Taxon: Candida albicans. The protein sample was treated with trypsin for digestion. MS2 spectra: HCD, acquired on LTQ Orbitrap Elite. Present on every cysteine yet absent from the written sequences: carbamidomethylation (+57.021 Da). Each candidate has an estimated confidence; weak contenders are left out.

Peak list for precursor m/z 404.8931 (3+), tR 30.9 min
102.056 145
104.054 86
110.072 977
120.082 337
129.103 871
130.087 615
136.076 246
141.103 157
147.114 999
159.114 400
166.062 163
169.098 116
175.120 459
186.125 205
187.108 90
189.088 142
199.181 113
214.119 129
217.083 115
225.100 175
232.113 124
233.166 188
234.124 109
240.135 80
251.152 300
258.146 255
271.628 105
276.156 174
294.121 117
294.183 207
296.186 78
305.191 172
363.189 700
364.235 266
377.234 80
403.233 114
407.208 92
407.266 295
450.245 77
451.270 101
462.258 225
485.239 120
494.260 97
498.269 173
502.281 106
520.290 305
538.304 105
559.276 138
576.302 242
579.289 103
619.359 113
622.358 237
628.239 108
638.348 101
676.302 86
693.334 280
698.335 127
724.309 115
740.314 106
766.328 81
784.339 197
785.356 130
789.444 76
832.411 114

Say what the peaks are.
* 102.056 = imm. E
* 110.072 = imm. H
* 129.103 = y1-H2O
* 130.087 = y1-NH3
* 147.114 = y1
* 159.114 = internal SV-CO
* 169.098 = internal SV-H2O
* 186.125 = internal VN-CO
* 187.108 = internal SV
* 189.088 = internal SE-CO
* 199.181 = a2
* 214.119 = internal VN
* 217.083 = internal SE
* 225.100 = internal HS
* 251.152 = internal IH
* 258.146 = y2-H2O
* 276.156 = y2
* 363.189 = y3
* 364.235 = b3
* 451.270 = b4
* 462.258 = y4
* 485.239 = y9-NH3++
* 520.290 = b5-H2O
* 538.304 = b5
* 559.276 = y5-NH3
* 576.302 = y5
* 619.359 = b6-H2O
* 832.411 = y8-NH3

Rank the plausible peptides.
* IIHSSVNVSEK, probability 0.98

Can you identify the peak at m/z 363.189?
The identity of the m/z 363.189 peak is y3: the last 3 residues (SEK), charge 1+.